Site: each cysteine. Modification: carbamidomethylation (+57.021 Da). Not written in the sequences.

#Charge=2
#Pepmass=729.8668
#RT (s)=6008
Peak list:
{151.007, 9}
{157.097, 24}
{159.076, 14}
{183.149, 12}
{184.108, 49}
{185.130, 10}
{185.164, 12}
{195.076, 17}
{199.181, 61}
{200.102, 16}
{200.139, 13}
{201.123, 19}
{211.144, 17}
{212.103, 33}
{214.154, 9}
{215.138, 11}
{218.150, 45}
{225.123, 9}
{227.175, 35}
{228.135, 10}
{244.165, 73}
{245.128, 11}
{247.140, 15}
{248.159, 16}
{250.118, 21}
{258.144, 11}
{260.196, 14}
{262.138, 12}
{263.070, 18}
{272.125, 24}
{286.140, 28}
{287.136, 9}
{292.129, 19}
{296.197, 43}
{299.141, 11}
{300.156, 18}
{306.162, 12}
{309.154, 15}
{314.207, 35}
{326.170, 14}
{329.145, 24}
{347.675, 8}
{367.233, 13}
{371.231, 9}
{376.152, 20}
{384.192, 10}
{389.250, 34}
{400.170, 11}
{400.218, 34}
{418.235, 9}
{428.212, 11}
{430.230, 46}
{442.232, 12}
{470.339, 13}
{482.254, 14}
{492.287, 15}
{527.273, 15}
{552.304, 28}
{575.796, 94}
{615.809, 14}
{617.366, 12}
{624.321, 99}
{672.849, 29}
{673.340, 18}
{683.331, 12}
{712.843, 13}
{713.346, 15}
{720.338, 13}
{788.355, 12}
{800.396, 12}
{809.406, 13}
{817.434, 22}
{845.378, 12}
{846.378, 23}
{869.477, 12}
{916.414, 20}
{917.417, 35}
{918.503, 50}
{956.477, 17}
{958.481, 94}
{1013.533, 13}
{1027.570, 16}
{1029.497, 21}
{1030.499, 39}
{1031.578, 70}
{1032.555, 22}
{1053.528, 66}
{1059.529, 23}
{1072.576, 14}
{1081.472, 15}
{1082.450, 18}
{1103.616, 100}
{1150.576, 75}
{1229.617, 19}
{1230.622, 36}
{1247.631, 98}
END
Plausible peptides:
- NPPPPFTTDTMLK | 99%
PTMs: none; Formula: C66H103N15O20S; Mass error: -2.3 ppm; Intensity explained: 30%; Cleavages seen: 8 of 12; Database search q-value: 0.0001; Organism: Aquifex aeolicus; Precursor neutral mass: 1457.719 Da; Order not fixed by the main ion series: T7-D9, T10-M11, L12-K13
Peaks accounted for: 184.11 (a2+); 195.08 (b2-NH3+); 212.10 (b2+); 260.20 (y2+); 292.13 (b3-NH3+); 309.15 (b3+); 492.29 (y4+); 527.27 (y9++); 575.80 (y10++); 615.81 (y11-NH3++); 624.32 (y11++); 672.85 (y12++); 809.41 (y7+); 956.48 (y8+); 1053.53 (y9+); 1150.58 (y10+); 1229.62 (y11-H2O+); 1230.62 (y11-NH3+); 1247.63 (y11+)
Probably co-isolated: LLSILAYHDPDAK (2+), giving 218.15 (y2+); 227.18 (b2+); 314.21 (b3+); 430.23 (y4+); 845.38 (y7+); 916.41 (y8+); 1029.50 (y9+)

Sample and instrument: Taxonomy: Aquifex aeolicus. Sample details: strain: VF5; material: cells; medium: SME mineral medium with thiosulfate under H2/CO2; time: late exponential phase; extract: total protein extract (5% SDS), S-Trap digestion. Peptides were produced with trypsin as the protease. Fragmentation: HCD; instrument: Q Exactive.